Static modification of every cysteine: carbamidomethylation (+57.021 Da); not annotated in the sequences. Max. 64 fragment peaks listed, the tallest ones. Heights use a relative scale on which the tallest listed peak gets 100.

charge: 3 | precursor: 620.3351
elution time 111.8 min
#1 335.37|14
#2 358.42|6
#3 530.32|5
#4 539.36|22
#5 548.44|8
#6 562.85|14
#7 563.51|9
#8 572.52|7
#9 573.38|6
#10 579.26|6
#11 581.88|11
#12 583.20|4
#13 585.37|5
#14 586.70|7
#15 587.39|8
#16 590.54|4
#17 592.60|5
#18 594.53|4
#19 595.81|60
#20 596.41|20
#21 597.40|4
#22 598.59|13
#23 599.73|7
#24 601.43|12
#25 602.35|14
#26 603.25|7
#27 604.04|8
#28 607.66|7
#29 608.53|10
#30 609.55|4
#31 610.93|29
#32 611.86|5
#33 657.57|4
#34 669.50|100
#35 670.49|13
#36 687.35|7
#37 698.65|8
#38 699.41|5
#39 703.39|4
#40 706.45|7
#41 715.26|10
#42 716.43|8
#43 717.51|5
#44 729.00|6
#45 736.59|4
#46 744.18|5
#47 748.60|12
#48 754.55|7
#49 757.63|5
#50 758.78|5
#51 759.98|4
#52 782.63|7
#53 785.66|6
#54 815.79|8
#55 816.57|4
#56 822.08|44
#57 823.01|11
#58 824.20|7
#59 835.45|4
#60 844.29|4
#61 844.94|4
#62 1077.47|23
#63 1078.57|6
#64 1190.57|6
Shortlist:
* LDVDGTAYNQLPVVNIK: probable
Modifications: none | Chemical formula: C83H135N21O27 | Error: -0.1 ppm | Matched intensity: 41% | Bond coverage: 7 of 16 | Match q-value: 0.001 | Neutral mass: 1857.983 Da
What each peak is: 335.37 [y(6)++], 539.36 [b(10)++], 572.52 [y(5)], 594.53 [y(10)++], 595.81 [b(11)++], 601.43 [b(6)], 669.50 [y(6)], 670.49 [y(6) 13C], 782.63 [y(7)], 815.79 [y(15)++], 835.45 [b(8)], 1077.47 [b(10)], 1078.57 [b(10) 13C], 1190.57 [b(11)]

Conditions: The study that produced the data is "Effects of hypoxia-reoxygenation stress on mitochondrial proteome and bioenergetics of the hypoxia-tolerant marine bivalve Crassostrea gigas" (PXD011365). Derived from Magallana gigas. Sample details: material: gill mitochondria; extract: phosphoprotein-enriched mitochondrial proteins. The sample was digested using trypsin. Fragmentation was carried out by CID. Fragment tolerance: 0.5 m/z.